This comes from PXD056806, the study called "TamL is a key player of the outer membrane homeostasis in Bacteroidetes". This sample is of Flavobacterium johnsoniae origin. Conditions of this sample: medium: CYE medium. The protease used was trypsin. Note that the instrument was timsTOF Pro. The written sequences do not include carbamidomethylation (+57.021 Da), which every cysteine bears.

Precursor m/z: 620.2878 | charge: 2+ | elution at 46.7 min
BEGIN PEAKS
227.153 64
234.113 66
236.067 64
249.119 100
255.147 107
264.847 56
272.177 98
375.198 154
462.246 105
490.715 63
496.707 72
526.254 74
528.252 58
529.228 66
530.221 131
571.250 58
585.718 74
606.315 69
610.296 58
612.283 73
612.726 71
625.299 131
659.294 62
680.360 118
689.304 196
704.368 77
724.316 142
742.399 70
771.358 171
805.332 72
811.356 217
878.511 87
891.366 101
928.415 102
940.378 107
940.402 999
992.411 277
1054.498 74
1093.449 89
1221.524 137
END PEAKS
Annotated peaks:
y_3+ +AER	375.198
y_6+ +DSF	724.316
y_7+ +S	811.356
y_8+ +E	940.402
a_2+	272.177
Peptide matches:
#1 WIESDSFAER | 90%
Mods: none
Molecular formula: C55H78N14O19
Monoisotopic mass: 1238.5568 Da
Matched intensity: 33%
Bonds covered: 4 of 9